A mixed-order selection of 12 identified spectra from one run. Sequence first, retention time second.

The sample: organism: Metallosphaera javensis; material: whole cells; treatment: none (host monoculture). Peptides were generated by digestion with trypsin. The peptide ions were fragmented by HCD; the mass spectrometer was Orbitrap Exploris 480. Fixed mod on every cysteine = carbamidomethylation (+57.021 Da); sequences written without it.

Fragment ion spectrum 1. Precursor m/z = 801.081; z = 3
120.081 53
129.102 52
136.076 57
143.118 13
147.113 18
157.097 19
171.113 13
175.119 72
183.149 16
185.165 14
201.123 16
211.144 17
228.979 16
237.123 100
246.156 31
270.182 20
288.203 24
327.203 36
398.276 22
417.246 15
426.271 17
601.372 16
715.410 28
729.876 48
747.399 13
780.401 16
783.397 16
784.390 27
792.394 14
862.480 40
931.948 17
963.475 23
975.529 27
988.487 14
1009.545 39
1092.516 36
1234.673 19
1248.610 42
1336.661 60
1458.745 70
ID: GVLGVIDGMTPLGVESESDIKER (confident)
Assigned peaks: a2 = 129.10 | internal LG-CO = 143.12 | b2 = 157.10 | internal LG = 171.11 | y1 = 175.12 | internal PL-CO = 183.15 | internal PL = 211.14 | b3 = 270.18 | b4 = 327.20 | a5 = 398.28 | b5 = 426.27 | y13++ = 729.88 | y6 = 747.40 | y14++ = 780.40 | y17++ = 931.95 | y8 = 963.48 | y18++ = 988.49 | y9 = 1092.52 | y11 = 1248.61 | y13 = 1458.75
Retention time: 67.3 min

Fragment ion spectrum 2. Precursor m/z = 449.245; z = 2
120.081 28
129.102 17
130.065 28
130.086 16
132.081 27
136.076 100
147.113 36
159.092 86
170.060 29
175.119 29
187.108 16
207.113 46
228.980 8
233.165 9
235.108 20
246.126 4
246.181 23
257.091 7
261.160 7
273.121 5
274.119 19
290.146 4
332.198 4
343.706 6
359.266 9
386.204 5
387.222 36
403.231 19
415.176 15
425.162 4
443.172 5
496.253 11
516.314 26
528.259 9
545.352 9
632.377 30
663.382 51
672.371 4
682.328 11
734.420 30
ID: YAFLLDR (confident)
Assigned peaks: Imm-F = 120.08 | Imm-Y = 136.08 | y1 = 175.12 | a2 = 207.11 | internal FL-CO = 233.17 | b2 = 235.11 | internal FL = 261.16 | y2-NH3 = 273.12 | y2 = 290.15 | y5++ = 332.20 | y3-NH3 = 386.20 | y3 = 403.23 | y4 = 516.31 | y5 = 663.38 | y6 = 734.42
Retention time: 49.2 min

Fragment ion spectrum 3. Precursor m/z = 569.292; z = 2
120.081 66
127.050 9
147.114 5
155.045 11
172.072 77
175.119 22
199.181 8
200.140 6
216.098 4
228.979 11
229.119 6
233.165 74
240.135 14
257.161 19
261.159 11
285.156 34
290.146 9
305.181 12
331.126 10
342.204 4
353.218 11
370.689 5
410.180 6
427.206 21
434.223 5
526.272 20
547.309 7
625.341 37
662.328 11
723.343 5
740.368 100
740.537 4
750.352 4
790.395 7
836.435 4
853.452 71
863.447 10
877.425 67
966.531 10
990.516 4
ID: FLSQDLESAK (confident)
Assigned peaks: Imm-F = 120.08 | y1 = 147.11 | y2-H2O = 200.14 | a2 = 233.17 | b2 = 261.16 | y3 = 305.18 | internal SQD = 331.13 | y4 = 434.22 | y5 = 547.31 | y6 = 662.33 | y7 = 790.40 | y8 = 877.43 | y9 = 990.52
Retention time: 32.9 min

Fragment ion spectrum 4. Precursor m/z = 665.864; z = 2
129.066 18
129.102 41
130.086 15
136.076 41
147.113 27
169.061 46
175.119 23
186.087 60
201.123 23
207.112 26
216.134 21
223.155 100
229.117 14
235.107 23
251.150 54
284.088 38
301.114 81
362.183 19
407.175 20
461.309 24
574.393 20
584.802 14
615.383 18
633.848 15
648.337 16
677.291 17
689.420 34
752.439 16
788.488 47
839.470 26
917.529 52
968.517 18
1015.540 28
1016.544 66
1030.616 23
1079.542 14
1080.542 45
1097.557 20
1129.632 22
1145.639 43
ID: GQDLEVDISKVK (confident)
Assigned peaks: y1-H2O = 129.10 | y1-NH3 = 130.09 | y1 = 147.11 | b2-NH3 = 169.06 | b2 = 186.09 | internal IS = 201.12 | internal SK = 216.13 | internal DL = 229.12 | b3-NH3 = 284.09 | b3 = 301.11 | y4 = 461.31 | y5 = 574.39 | y6 = 689.42 | y7 = 788.49 | y8 = 917.53 | y9 = 1030.62 | y10 = 1145.64
Retention time: 35.2 min

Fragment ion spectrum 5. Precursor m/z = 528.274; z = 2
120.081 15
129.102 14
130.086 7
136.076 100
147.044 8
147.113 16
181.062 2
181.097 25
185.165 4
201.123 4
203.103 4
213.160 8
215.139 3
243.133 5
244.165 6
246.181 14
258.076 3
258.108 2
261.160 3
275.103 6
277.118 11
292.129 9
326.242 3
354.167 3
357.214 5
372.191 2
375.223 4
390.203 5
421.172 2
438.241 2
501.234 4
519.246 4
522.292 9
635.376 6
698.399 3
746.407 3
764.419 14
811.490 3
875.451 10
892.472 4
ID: YQELFEVK (confident)
Assigned peaks: Imm-F = 120.08 | y1-H2O = 129.10 | y1-NH3 = 130.09 | Imm-Y = 136.08 | y1 = 147.11 | internal EL-CO = 215.14 | internal EL = 243.13 | y2 = 246.18 | internal QE = 258.11 | internal LF = 261.16 | b2-NH3 = 275.10 | internal FE = 277.12 | b2 = 292.13 | y3-H2O = 357.21 | internal ELF-H2O = 372.19 | y3 = 375.22 | internal ELF = 390.20 | b3 = 421.17 | internal ELFE = 519.25 | y4 = 522.29 | y5 = 635.38 | y6-H2O = 746.41 | y6 = 764.42 | y7-NH3 = 875.45 | y7 = 892.47
Retention time: 42.3 min

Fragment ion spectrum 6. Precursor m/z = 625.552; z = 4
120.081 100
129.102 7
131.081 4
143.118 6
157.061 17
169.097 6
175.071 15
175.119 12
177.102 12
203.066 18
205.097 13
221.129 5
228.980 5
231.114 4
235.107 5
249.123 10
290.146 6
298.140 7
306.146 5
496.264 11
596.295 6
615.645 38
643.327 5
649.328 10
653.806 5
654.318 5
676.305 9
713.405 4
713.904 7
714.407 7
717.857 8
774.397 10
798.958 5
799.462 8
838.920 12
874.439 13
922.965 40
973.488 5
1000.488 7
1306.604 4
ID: SDFGFTPAELKDEMIKWAEER (confident)
Assigned peaks: Imm-F = 120.08 | internal PA = 169.10 | a2 = 175.07 | y1 = 175.12 | internal FG-CO = 177.10 | b2 = 203.07 | internal FG = 205.10 | internal FT-CO = 221.13 | internal FT-H2O = 231.11 | internal FT = 249.12 | internal PAE = 298.14 | internal GFT = 306.15 | y9++ = 596.30 | y15+++ = 615.65 | y16+++ = 649.33 | y10++ = 653.81 | y11++ = 717.86 | y12++ = 774.40 | y13++ = 838.92 | y14++ = 874.44 | y15++ = 922.97 | y16++ = 973.49 | y10 = 1306.60
Retention time: 73.0 min

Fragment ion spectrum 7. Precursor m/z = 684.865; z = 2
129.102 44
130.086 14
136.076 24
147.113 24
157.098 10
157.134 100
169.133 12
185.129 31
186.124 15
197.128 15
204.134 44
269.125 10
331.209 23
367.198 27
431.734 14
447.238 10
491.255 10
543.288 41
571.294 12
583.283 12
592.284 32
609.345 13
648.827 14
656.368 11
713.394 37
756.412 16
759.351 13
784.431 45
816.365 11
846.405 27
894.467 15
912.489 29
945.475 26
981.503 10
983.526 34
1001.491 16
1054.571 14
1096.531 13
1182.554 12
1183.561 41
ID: VGGTAAQAGIPDVGR (confident)
Assigned peaks: a2 = 129.10 | b2 = 157.10 | a3 = 186.12 | y3 = 331.21 | y5 = 543.29 | y6 = 656.37 | y7 = 713.39 | y8 = 784.43 | y9 = 912.49 | y10 = 983.53 | y11 = 1054.57
Retention time: 34.9 min

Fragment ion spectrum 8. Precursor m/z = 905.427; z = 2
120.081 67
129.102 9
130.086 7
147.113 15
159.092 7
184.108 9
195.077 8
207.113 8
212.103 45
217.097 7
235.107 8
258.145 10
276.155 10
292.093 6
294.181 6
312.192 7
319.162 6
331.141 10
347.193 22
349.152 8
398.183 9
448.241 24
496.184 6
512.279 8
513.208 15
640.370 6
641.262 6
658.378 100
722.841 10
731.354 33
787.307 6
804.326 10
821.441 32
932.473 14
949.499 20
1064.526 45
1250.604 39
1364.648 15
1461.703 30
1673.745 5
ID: FSNPNWDQYPLTAEK (confident)
Assigned peaks: Imm-F = 120.08 | y1-H2O = 129.10 | y1-NH3 = 130.09 | y1 = 147.11 | Imm-W = 159.09 | internal NP-CO = 184.11 | a2 = 207.11 | internal NP = 212.10 | b2-H2O = 217.10 | b2 = 235.11 | y2-H2O = 258.15 | y2 = 276.16 | internal PLT-H2O = 294.18 | internal PLT = 312.19 | b3-H2O = 331.14 | y3 = 347.19 | b3 = 349.15 | internal PNW = 398.18 | y4 = 448.24 | internal PNWD = 513.21 | y6-H2O = 640.37 | y6 = 658.38 | y12-NH3++ = 722.84 | y12++ = 731.35 | internal PNWDQY = 804.33 | y7 = 821.44 | y8-NH3 = 932.47 | y8 = 949.50 | y9 = 1064.53 | y10 = 1250.60 | y11 = 1364.65 | y12 = 1461.70
Retention time: 52.7 min

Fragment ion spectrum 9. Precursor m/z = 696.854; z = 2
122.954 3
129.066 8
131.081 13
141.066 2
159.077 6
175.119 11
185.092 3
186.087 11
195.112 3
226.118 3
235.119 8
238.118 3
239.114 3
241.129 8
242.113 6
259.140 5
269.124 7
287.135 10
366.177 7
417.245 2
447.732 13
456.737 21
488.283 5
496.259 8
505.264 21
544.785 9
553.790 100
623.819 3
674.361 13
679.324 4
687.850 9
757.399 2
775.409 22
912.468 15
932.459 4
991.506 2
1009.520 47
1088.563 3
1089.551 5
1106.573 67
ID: GAGTPPHTWALER (confident)
Assigned peaks: b2 = 129.07 | internal GT-CO = 131.08 | internal GT-H2O = 141.07 | internal GT = 159.08 | y1 = 175.12 | b3 = 186.09 | internal PP = 195.11 | internal PH = 235.12 | internal HT = 239.11 | a4 = 259.14 | b4-H2O = 269.12 | b4 = 287.14 | b5-H2O = 366.18 | y3 = 417.25 | y7-H2O++ = 447.73 | y7++ = 456.74 | y4 = 488.28 | y8-H2O++ = 496.26 | y8++ = 505.26 | y9-H2O++ = 544.79 | y9++ = 553.79 | y11-H2O++ = 623.82 | y5 = 674.36 | precursor-H2O++ = 687.85 | y6-H2O = 757.40 | y6 = 775.41 | y7 = 912.47 | y8-H2O = 991.51 | y8 = 1009.52 | y9-H2O = 1088.56 | b11 = 1089.55 | y9 = 1106.57
Retention time: 29.0 min

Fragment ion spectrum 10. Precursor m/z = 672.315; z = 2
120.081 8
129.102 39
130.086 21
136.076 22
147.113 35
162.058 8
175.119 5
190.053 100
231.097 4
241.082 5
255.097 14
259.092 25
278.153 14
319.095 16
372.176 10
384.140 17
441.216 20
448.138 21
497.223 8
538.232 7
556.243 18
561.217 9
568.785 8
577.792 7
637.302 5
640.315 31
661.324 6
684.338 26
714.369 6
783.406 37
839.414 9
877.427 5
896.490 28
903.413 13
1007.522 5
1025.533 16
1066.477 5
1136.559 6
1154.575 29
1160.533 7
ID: [Acetyl]-M[Oxidation]EEIVKDYMK (confident)
Assigned peaks: y1-H2O = 129.10 | y1-NH3 = 130.09 | Imm-Y = 136.08 | y1 = 147.11 | a1 = 162.06 | b1 = 190.05 | internal EE-CO = 231.10 | internal EE-H2O = 241.08 | b2-CH4SO = 255.10 | internal EE = 259.09 | y2 = 278.15 | b2 = 319.10 | internal EEI = 372.18 | b3-CH4SO = 384.14 | y3 = 441.22 | b3 = 448.14 | b4-CH4SO = 497.22 | y4-H2O = 538.23 | y4 = 556.24 | b4 = 561.22 | y9-H2O++ = 568.79 | y9++ = 577.79 | precursor-CH4SO++ = 640.32 | y5 = 684.34 | y6 = 783.41 | b7-CH4SO = 839.41 | y7 = 896.49 | b7 = 903.41 | y8-H2O = 1007.52 | y8 = 1025.53 | b8 = 1066.48 | y9-H2O = 1136.56 | y9 = 1154.58
Retention time: 47.4 min

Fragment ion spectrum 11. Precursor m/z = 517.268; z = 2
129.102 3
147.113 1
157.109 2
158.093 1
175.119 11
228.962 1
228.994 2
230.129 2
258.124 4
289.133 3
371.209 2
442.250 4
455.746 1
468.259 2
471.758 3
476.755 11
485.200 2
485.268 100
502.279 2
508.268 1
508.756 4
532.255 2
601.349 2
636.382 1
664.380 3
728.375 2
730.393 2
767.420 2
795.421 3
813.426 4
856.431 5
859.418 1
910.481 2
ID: RM[Oxidation]EVPVMR (confident)
Assigned peaks: y1-H2O = 157.11 | y1-NH3 = 158.09 | y1 = 175.12 | y2-NH3 = 289.13 | b4-CH4SO = 468.26 | precursor-CH4SO++ = 485.27 | y4 = 502.28 | precursor-H2O++ = 508.27 | precursor-NH3++ = 508.76 | b4 = 532.26 | y5 = 601.35 | b6-CH4SO = 664.38 | b6 = 728.38 | y6 = 730.39 | b7-CH4SO = 795.42 | y7-CH4SO = 813.43 | b7 = 859.42
Retention time: 21.6 min

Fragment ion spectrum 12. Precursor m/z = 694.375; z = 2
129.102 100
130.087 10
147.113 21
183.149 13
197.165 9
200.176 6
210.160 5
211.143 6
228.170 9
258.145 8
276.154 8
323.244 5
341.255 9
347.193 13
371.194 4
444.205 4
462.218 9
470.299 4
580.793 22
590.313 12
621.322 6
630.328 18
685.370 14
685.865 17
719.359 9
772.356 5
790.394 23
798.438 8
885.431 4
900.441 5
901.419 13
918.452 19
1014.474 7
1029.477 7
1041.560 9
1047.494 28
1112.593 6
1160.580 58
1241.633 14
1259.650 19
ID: KVLEQAEKDAEK (confident)
Assigned peaks: y1-H2O = 129.10 | y1-NH3 = 130.09 | y1 = 147.11 | a2 = 200.18 | b2-H2O = 210.16 | b2-NH3 = 211.14 | b2 = 228.17 | y2-H2O = 258.15 | y2 = 276.15 | b3-H2O = 323.24 | b3 = 341.26 | y3 = 347.19 | internal LEQ = 371.19 | y4-H2O = 444.21 | y4 = 462.22 | b4 = 470.30 | y10++ = 580.79 | y5 = 590.31 | b11++ = 621.32 | y11++ = 630.33 | precursor-H2O++ = 685.37 | precursor-NH3++ = 685.87 | y6 = 719.36 | y7 = 790.39 | b7 = 798.44 | y8-H2O = 900.44 | y8-NH3 = 901.42 | y8 = 918.45 | y9-H2O = 1029.48 | b9 = 1041.56 | y9 = 1047.49 | b10 = 1112.59 | y10 = 1160.58 | b11 = 1241.63 | y11 = 1259.65
Retention time: 19.0 min